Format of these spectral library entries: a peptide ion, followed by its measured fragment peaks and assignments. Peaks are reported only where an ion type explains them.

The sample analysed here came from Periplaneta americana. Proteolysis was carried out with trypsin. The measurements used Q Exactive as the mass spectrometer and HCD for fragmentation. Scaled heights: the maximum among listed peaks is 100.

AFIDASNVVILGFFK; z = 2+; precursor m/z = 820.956
(120.0810,99) = imm(F)
(147.1131,15) = y1
(191.1174,89) = a2
(219.1138,100) = b2
(294.1815,16) = y2
(498.2717,69) = y4
(611.3516,21) = y5
(724.4328,52) = y6
(823.5045,71) = y7
(922.5748,12) = y8
(1036.6121,19) = y9
(1123.6298,49) = y10
(1194.6752,19) = y11
(1309.7081,83) = y12
Assignment confidence: 99%